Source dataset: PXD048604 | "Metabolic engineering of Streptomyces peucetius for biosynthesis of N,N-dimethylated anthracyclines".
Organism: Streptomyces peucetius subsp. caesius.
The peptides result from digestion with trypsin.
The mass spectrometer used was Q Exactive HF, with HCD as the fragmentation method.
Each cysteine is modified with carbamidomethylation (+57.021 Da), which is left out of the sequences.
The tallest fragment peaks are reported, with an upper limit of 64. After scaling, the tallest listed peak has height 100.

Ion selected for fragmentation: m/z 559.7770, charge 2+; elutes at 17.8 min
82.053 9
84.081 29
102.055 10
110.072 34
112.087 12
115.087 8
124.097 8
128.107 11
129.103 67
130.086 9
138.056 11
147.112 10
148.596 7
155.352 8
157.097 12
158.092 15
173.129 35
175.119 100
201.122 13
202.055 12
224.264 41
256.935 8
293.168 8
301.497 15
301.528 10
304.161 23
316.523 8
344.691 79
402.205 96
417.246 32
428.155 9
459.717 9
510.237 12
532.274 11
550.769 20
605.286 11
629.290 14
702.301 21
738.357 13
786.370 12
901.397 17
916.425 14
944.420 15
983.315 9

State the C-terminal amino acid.
R = arginine.

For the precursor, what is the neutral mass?
1117.539 Da, obtained as 2 × (m/z − 1.00728).

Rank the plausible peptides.
VTDDRDLER
Confidence in the match: high

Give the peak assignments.
y1 at 175.119; y2 at 304.161; y3 at 417.246; y4 at 532.274; y5^2 at 344.691; y6^2 at 402.205; y7^2 at 459.717; y8^2 at 510.237; b2 at 201.122; b6 at 702.301; b8 at 944.420; y1-17 at 158.092; y6-17 at 786.370; y7-17 at 901.397; a2 at 173.129; precursor-18^2 at 550.769; imm E at 102.055; imm R-17 at 112.087

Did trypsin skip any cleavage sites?
Missed after R5; count 1.

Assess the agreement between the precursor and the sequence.
The error is +2.8 ppm relative to the theoretical m/z of 559.7755.